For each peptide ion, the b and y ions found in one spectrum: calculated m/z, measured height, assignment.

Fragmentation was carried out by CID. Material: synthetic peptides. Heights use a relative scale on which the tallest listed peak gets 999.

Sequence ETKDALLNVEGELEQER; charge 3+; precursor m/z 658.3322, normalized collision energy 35
304.162 : 150 = y2, 337.677 : 40 = y5++, 359.193 : 20 = b3
430.709 : 90 = y7++, 432.220 : 420 = y3, 443.237 : 70 = b8++
474.219 : 20 = b4, 492.772 : 200 = b9++, 495.230 : 150 = y8++
544.765 : 170 = y9++, 545.257 : 130 = b5, 557.293 : 440 = b10++
561.263 : 799 = y4, 585.804 : 70 = b11++, 601.786 : 280 = y10++
650.325 : 140 = b12++, 674.347 : 500 = y5, 706.867 : 420 = b13++
714.870 : 60 = y12++, 771.425 : 569 = b7, 803.389 : 180 = y6
835.418 : 200 = b15++, 860.411 : 999 = y7, 871.950 : 40 = y15++
885.468 : 230 = b8, 899.939 : 250 = b16++, 984.536 : 130 = b9
989.453 : 649 = y8, 1088.522 : 70 = y9, 1113.579 : 50 = b10
1170.600 : 20 = b11, 1202.565 : 20 = y10, 1299.643 : 40 = b12

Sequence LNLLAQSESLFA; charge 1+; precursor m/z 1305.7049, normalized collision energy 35
454.302 : 10 = b4, 525.340 : 10 = b5, 566.282 : 10 = y5
653.398 : 80 = b6, 740.430 : 70 = b7, 781.373 : 60 = y7
852.410 : 160 = y8, 869.473 : 150 = b8, 956.505 : 380 = b9
965.494 : 30 = y9, 1069.589 : 999 = b10, 1078.578 : 20 = y10
1192.621 : 100 = y11, 1216.657 : 949 = b11

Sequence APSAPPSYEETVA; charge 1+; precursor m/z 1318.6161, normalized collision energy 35
548.256 : 10 = y5, 771.367 : 40 = b8, 895.404 : 10 = y8
900.410 : 60 = b9, 992.457 : 999 = y9, 1029.452 : 150 = b10
1063.494 : 100 = y10, 1130.500 : 80 = b11, 1150.526 : 60 = y11
1229.568 : 559 = b12, 1247.579 : 40 = y12

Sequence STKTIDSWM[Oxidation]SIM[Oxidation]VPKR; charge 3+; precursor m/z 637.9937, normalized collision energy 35
317.182 : 61 = b3, 323.689 : 41 = y5++, 380.231 : 41 = y6++
400.267 : 387 = y3, 418.230 : 82 = b4, 423.747 : 102 = y7++
460.230 : 41 = b8++, 497.265 : 204 = y8++, 499.335 : 224 = y4
531.314 : 184 = b5, 533.747 : 82 = b9++, 577.263 : 61 = b10++
590.304 : 163 = y9++, 646.341 : 612 = b6, 691.334 : 387 = y11++
733.373 : 82 = b7, 747.876 : 469 = y12++, 759.455 : 163 = y6
798.400 : 999 = y13++, 846.487 : 367 = y7, 862.447 : 367 = y14++
869.431 : 61 = b15++, 919.452 : 122 = b8, 993.522 : 102 = y8
1066.487 : 41 = b9, 1153.519 : 20 = b10

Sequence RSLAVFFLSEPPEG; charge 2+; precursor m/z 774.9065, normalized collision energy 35
302.135 : 80 = y3, 399.187 : 709 = y4, 428.262 : 20 = b4
527.330 : 120 = b5, 528.230 : 60 = y5, 615.262 : 60 = y6
624.343 : 10 = b11++, 672.869 : 10 = b12++, 674.398 : 90 = b6
728.346 : 110 = y7, 737.390 : 120 = b13++, 821.467 : 100 = b7
875.415 : 70 = y8, 934.551 : 150 = b8, 1021.583 : 110 = b9
1022.483 : 140 = y9, 1150.625 : 999 = b10, 1247.678 : 20 = b11

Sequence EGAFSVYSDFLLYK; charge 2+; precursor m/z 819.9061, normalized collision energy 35
258.108 : 30 = b3, 310.176 : 90 = y2, 405.177 : 30 = b4
423.260 : 130 = y3, 492.209 : 20 = b5, 536.344 : 50 = y4
574.305 : 70 = y9++, 591.277 : 70 = b6, 683.413 : 70 = y5
691.356 : 50 = y11++, 726.874 : 40 = y12++, 754.341 : 50 = b7
755.385 : 50 = y13++, 798.440 : 150 = y6, 841.373 : 10 = b8
885.472 : 350 = y7, 956.400 : 20 = b9, 1048.535 : 999 = y8
1103.468 : 30 = b10, 1147.603 : 240 = y9, 1216.552 : 100 = b11
1234.635 : 280 = y10, 1329.636 : 40 = b12, 1381.704 : 80 = y11
1492.699 : 40 = b13

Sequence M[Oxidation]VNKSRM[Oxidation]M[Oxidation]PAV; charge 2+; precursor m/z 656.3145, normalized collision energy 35
286.176 : 500 = y3, 513.730 : 500 = b8++, 533.263 : 500 = y9++
576.281 : 500 = b5, 597.775 : 999 = b10++, 823.380 : 250 = y7

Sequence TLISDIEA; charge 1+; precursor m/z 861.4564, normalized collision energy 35
328.223 : 40 = b3, 332.182 : 20 = y3, 415.255 : 30 = b4
447.209 : 10 = y4, 530.282 : 440 = b5, 534.241 : 100 = y5
643.366 : 999 = b6, 647.325 : 150 = y6, 772.409 : 869 = b7

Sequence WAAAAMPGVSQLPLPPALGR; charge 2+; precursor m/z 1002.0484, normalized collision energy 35
329.161 : 20 = b3, 345.224 : 20 = y3, 400.198 : 10 = b4
416.262 : 60 = y4, 471.235 : 60 = b5, 513.314 : 30 = y5
531.327 : 60 = y10++, 574.843 : 30 = y11++, 602.276 : 290 = b6
610.367 : 519 = y6, 624.377 : 20 = y12++, 699.328 : 20 = b7
701.414 : 140 = y14++, 723.451 : 20 = y7, 756.350 : 20 = b8
766.935 : 100 = y15++, 802.453 : 70 = y16++, 820.504 : 460 = y8
837.972 : 70 = y17++, 855.418 : 150 = b9, 873.490 : 120 = y18++
933.588 : 170 = y9, 942.450 : 40 = b10, 1061.647 : 60 = y10
1070.509 : 350 = b11, 1148.679 : 230 = y11, 1183.593 : 370 = b12
1247.747 : 30 = y12, 1304.769 : 50 = y13, 1393.730 : 380 = b14
1401.821 : 999 = y14, 1490.782 : 10 = b15, 1532.862 : 120 = y15
1603.899 : 60 = y16, 1658.872 : 20 = b17, 1674.936 : 20 = y17
1771.956 : 40 = b18, 1828.978 : 20 = b19

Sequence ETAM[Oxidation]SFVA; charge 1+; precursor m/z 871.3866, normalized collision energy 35
449.170 : 54 = b4, 536.202 : 81 = b5, 570.259 : 27 = y5
641.296 : 27 = y6, 683.271 : 405 = b6, 782.339 : 999 = b7

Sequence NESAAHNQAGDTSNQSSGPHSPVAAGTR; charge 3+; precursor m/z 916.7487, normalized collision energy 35
331.125 : 10 = b3, 333.188 : 30 = y3, 379.711 : 20 = y8++
402.162 : 20 = b4, 404.225 : 71 = y4, 448.241 : 40 = y9++
473.199 : 40 = b5, 475.262 : 91 = y5, 496.767 : 50 = y10++
525.278 : 61 = y11++, 568.794 : 101 = y12++, 574.331 : 30 = y6
598.750 : 10 = b12++, 610.258 : 242 = b6, 612.310 : 192 = y13++
642.266 : 20 = b13++, 671.383 : 878 = y7, 676.339 : 61 = y14++
699.287 : 20 = b14++, 724.301 : 161 = b7, 733.361 : 101 = y15++
758.416 : 656 = y8, 763.317 : 81 = b15++, 776.877 : 232 = y16++
806.833 : 262 = b16++, 827.401 : 999 = y17++, 850.349 : 20 = b17++
852.359 : 222 = b8, 878.859 : 141 = b18++, 884.914 : 242 = y18++
895.474 : 151 = y9, 923.397 : 91 = b9, 948.943 : 373 = y20++
980.418 : 40 = b10, 992.527 : 242 = y10, 995.915 : 252 = b20++
1012.973 : 212 = y21++, 1039.431 : 333 = b21++, 1049.549 : 242 = y11
1069.994 : 939 = y22++, 1095.445 : 424 = b11, 1136.581 : 182 = y12
1137.492 : 232 = b23++, 1138.524 : 696 = y23++, 1173.010 : 61 = b24++
1174.042 : 383 = y24++, 1196.493 : 61 = b12, 1208.529 : 101 = b25++
1209.561 : 161 = y25++, 1223.613 : 172 = y13, 1237.040 : 40 = b26++
1253.077 : 111 = y26++, 1283.525 : 40 = b13, 1287.564 : 50 = b27++
1351.671 : 40 = y14, 1397.568 : 61 = b14, 1465.714 : 10 = y15
1525.626 : 50 = b15, 1552.746 : 20 = y16, 1612.658 : 30 = b16
1653.794 : 30 = y17, 1699.690 : 20 = b17, 1756.712 : 40 = b18

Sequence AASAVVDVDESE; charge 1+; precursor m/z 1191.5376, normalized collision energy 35
400.219 : 80 = b5, 479.162 : 40 = y4, 499.287 : 230 = b6
578.230 : 50 = y5, 614.314 : 420 = b7, 693.257 : 190 = y6
713.383 : 689 = b8, 792.326 : 400 = y7, 828.410 : 330 = b9
891.394 : 100 = y8, 957.452 : 809 = b10, 962.431 : 80 = y9
1044.484 : 999 = b11, 1049.463 : 190 = y10

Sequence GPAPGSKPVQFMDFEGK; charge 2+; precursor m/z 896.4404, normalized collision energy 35
467.225 : 20 = b6, 480.245 : 110 = y4, 595.272 : 80 = y5
663.332 : 20 = y11++, 706.848 : 10 = y12++, 726.313 : 40 = y6
735.358 : 20 = y13++, 783.885 : 999 = y14++, 791.441 : 50 = b9
794.877 : 30 = b15++, 819.403 : 130 = y15++, 823.388 : 30 = b16++
867.930 : 60 = y16++, 873.381 : 80 = y7, 919.500 : 30 = b10
1001.440 : 30 = y8, 1066.568 : 30 = b11, 1100.508 : 20 = y9
1197.609 : 490 = b12, 1312.635 : 110 = b13, 1325.656 : 40 = y11
1412.688 : 20 = y12, 1459.704 : 40 = b14, 1469.709 : 20 = y13
1566.762 : 60 = y14, 1588.746 : 70 = b15, 1645.768 : 10 = b16